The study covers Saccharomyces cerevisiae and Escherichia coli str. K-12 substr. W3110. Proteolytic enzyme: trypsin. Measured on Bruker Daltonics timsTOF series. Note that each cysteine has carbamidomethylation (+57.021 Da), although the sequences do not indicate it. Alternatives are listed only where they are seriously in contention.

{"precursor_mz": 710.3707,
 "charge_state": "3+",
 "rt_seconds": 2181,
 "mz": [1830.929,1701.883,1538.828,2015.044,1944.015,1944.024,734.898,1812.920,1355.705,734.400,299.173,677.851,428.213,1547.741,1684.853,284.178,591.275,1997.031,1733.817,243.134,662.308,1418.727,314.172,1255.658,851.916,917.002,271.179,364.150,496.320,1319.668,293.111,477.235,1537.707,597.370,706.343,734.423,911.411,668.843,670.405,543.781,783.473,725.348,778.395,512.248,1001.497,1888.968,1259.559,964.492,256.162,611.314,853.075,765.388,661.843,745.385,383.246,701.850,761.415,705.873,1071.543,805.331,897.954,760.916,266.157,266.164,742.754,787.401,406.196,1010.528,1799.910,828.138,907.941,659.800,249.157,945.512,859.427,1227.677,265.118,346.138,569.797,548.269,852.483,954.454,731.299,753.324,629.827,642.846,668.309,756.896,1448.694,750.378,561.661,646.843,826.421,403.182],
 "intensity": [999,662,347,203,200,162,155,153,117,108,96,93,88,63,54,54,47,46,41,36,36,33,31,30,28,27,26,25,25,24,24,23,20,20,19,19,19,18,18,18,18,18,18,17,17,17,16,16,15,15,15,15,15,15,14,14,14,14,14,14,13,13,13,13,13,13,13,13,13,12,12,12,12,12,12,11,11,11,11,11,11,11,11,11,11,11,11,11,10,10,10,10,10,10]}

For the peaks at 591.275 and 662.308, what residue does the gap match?
The residue mass of alanine (A) is 71.037, which matches the gap of 71.033.

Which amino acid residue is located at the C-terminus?
Lysine, K.

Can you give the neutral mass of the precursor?
Multiplying (m/z − 1.00728) by 3 gives a neutral mass of 2128.090 Da.

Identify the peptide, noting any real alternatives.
{"[+43.0058]-AAIEYAIANDRDSVTLVHK": 0.85}

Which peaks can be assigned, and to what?
int IE = 243.134 | int AIA = 256.162 | int EY-CO = 265.118 | a3 = 271.179 | int EY = 293.111 | b3 = 299.173 | int AIE = 314.172 | int EYA-H2O = 346.138 | int EYA = 364.150 | y3 = 383.246 | int DSVT = 403.182 | int IEY = 406.196 | b4 = 428.213 | int AIEY = 477.235 | y4 = 496.320 | b5 = 591.275 | y5 = 597.370 | b6 = 662.308 | y12-H2O^2 = 668.843 | y12^2 = 677.851 | y13^2 = 734.400 | y13^2 M+1 = 734.898 | y14-H2O^2 = 760.916 | y14-NH3^2 = 761.415 | y7 = 783.473 | y14 = 1538.828 | y15-NH3 = 1684.853 | y15 = 1701.883 | y16-H2O = 1812.920 | y16 = 1830.929 | y17 = 1944.015 | y18-H2O = 1997.031 | y18 = 2015.044